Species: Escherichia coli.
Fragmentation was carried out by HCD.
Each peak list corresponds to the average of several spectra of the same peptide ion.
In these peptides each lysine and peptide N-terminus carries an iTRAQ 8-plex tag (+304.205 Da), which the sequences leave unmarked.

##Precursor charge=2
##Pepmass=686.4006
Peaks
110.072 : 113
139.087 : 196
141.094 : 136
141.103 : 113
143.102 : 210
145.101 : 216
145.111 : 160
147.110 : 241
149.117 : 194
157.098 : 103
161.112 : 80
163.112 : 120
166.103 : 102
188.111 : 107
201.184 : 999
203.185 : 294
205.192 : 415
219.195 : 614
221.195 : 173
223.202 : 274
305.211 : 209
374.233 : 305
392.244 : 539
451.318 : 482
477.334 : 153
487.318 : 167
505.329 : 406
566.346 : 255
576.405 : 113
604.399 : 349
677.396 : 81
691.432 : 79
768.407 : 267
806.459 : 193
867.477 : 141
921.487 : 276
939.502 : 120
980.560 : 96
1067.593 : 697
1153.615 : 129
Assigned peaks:
cleaved tag 305.21
b1 392.24
y1 451.32
a2 477.33
b2-H2O 487.32
b2 505.33
y2 566.35
a3 576.41
b3 604.40
prec-H2O^2 677.40
b4 691.43
y4 768.41
b5 806.46
y5 867.48
b6 921.49
y6 980.56
Top candidate: SLVSDDK
Confidence: confident, 99%
Calculated mass: 1370.7867 Da
Matched intensity: 38%
Protein match: PTS system glucose-specific EIIA component (crr, P69783)
Protein's organism: Escherichia coli